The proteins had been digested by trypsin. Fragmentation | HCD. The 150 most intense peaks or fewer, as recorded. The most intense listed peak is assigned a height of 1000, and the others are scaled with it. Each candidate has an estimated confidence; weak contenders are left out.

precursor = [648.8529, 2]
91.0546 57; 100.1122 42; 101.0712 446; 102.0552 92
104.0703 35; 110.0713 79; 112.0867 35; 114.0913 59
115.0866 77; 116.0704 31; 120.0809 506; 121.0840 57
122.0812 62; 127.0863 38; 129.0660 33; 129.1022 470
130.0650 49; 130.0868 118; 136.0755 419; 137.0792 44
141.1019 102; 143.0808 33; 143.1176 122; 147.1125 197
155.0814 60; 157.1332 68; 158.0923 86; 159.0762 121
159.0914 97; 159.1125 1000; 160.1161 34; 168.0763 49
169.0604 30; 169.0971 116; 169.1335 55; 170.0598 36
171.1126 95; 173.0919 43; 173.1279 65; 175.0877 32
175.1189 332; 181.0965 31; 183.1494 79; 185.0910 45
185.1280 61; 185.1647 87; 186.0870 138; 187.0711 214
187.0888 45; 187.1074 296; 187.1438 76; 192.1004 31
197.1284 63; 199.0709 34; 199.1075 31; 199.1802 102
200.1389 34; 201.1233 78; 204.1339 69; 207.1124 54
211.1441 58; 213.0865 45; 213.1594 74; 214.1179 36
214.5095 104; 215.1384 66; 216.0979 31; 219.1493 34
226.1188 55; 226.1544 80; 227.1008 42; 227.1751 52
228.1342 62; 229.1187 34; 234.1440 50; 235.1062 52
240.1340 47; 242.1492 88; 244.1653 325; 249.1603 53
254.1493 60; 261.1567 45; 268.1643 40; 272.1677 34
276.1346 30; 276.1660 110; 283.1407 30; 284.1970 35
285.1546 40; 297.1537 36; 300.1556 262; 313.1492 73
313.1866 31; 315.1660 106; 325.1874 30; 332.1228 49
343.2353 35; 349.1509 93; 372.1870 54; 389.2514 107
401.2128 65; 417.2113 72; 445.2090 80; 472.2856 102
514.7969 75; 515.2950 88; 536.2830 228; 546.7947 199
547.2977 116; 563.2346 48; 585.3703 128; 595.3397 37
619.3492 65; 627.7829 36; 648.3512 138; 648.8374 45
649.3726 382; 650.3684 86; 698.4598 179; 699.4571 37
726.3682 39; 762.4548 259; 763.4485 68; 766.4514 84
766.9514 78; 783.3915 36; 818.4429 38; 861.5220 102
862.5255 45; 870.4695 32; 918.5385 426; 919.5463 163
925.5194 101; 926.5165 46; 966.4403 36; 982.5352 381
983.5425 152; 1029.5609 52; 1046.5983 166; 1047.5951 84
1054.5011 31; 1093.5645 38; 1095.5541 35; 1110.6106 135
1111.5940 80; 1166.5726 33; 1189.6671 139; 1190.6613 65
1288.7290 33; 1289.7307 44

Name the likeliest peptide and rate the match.
SVQGYLLM[+15.9949]LTR
Posterior probability: 0.99
Other contenders: none

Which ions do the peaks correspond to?
101.07 is imm. Q | 112.09 is imm. R-NH3 | 136.08 is imm. Y | 137.08 is imm. Y 13C | 158.09 is y1-NH3 | 159.11 is a2 | 160.12 is a2 13C | 169.10 is b2-H2O | 175.12 is y1 | 187.11 is b2 | 276.17 is y2 | 285.15 is internal-VQG | 297.15 is b3-H2O | 315.17 is b3 | 325.19 is y5^2+ | 349.15 is internal-QGY | 372.19 is b4 | 389.25 is y3 | 472.29 is y4-CH4SO | 536.28 is y4 | 546.79 is y9-H2O^2+ | 547.30 is y9-H2O^2+ 13C | 585.37 is y5-CH4SO | 698.46 is y6-CH4SO | 699.46 is y6-CH4SO 13C | 762.45 is y6 | 861.52 is y7-CH4SO | 862.53 is y7-CH4SO 13C | 918.54 is y8-CH4SO | 919.55 is y8-CH4SO 13C | 925.52 is y7 | 926.52 is y7 13C | 982.54 is y8 | 983.54 is y8 13C | 1046.60 is y9-CH4SO | 1047.60 is y9-CH4SO 13C | 1093.56 is y9-NH3

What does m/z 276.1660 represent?
You are looking at y2 at m/z 276.1660, which corresponds to the last 2 residues (TR), charge 1+.

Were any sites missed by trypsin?
No, none.

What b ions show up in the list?
b2, b3 and b4.